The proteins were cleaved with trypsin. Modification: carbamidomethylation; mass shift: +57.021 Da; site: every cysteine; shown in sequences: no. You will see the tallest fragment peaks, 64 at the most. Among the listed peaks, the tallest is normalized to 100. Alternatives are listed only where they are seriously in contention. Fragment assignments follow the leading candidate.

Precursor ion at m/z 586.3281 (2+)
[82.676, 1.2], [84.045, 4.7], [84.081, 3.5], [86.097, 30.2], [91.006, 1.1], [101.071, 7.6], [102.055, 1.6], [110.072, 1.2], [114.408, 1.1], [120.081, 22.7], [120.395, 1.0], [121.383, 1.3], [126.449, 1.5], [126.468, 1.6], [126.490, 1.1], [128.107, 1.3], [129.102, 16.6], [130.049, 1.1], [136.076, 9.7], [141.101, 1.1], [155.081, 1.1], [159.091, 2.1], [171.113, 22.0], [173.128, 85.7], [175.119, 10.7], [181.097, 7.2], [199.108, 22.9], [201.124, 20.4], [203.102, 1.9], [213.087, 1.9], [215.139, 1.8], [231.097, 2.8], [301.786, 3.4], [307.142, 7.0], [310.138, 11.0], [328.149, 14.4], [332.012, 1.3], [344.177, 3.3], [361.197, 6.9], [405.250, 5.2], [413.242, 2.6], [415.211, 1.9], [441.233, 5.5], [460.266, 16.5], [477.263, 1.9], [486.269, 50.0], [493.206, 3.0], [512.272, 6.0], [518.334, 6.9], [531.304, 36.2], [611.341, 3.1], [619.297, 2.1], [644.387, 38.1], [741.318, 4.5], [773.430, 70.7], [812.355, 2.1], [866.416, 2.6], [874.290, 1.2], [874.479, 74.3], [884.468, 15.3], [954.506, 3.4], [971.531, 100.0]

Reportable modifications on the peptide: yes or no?
No modification to report.

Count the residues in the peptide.
Length: 10 residues.

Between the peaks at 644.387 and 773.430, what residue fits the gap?
Between the peaks lies a gap of 129.043, matching glutamate (E), for which the residue mass is 129.043.

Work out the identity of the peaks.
{"imm. E-H2O": 84.045, "imm. L/I": 86.097, "imm. E": 102.055, "imm. W": 159.091, "AV internal": 171.113, "a2": 173.128, "y1": 175.119, "PT-H2O internal": 181.097, "PT internal": 199.108, "b2": 201.124, "TE-CO internal": 203.102, "TE-H2O internal": 213.087, "TE internal": 231.097, "PTE-H2O internal": 310.138, "PTE internal": 328.149, "y2": 361.197, "ELAV internal": 413.242, "PTEL internal": 441.233, "y3": 460.266, "y8-H2O^2": 477.263, "y8^2": 486.269, "PTELA internal": 512.272, "y4": 531.304, "PTELAV internal": 611.341, "y5": 644.387, "y6": 773.430, "y7": 874.479, "y8-NH3": 954.506, "y8": 971.531}

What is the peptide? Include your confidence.
TVPTELAVWR - 0.99

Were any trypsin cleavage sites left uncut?
There are none.

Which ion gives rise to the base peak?
m/z 971.531 is due to y8, that is, the last 8 residues (PTELAVWR), charge 1+.

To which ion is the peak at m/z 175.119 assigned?
For m/z 175.119, the assignment is y1: the last residue (R), charge 1+.